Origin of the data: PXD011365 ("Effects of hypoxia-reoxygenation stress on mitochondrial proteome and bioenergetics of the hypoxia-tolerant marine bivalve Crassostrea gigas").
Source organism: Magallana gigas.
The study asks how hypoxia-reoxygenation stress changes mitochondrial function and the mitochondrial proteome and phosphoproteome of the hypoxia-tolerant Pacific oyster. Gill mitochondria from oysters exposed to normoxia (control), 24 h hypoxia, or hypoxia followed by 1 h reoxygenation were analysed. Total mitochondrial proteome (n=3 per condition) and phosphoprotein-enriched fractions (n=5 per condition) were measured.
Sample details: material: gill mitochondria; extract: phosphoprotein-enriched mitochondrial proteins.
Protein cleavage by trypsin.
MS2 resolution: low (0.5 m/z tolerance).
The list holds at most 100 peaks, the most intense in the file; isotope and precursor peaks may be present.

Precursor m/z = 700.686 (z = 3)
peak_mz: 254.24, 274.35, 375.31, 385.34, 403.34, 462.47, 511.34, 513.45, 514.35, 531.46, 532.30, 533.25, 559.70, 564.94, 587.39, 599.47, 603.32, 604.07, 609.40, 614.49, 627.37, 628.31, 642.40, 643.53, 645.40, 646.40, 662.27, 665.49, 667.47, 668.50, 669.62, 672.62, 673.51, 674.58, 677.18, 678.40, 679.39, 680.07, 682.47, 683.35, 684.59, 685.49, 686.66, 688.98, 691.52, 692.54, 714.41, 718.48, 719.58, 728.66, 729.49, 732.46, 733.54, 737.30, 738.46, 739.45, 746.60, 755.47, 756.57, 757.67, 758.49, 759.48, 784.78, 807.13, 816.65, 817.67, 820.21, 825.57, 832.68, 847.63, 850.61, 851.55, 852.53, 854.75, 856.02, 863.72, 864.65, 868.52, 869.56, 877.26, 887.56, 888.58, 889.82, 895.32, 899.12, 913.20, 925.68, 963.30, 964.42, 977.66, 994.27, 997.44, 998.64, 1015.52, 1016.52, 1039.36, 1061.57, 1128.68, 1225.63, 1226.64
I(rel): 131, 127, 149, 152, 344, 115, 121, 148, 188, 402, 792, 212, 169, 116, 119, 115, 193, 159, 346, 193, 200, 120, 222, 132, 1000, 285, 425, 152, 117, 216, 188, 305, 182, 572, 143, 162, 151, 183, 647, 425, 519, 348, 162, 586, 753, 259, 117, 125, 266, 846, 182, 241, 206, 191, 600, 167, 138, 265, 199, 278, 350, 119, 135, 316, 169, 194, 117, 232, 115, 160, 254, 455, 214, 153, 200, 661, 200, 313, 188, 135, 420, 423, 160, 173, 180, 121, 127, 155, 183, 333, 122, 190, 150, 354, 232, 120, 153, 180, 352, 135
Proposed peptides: {"TSDDLLSYSGPILEFSDIK": "99%"}
PTMs: none
Calculated mass: 2099.0310 Da
Matched intensity: 31%
Backbone bonds with an ion: 12 of 18
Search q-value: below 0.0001
Residues the ladder does not order: T1-D3, D4-L5, S9-G10, P11-I12, D17-I18
Assignments: 375.31 is y3; 462.47 is y4; 531.46 is y9++; 532.30 is b5; 533.25 is b5 iso1; 603.32 is y11++; 609.40 is y5; 627.37 is b6-H2O; 645.40 is b6; 646.40 is b6 iso1; 714.41 is b7-H2O; 728.66 is y13++; 732.46 is b7; 738.46 is y6; 739.45 is y6 iso1; 746.60 is b14++; 820.21 is b15++; 851.55 is y7; 852.53 is y7 iso1; 863.72 is b16++; 899.12 is y16++; 977.66 is b18++; 1061.57 is y9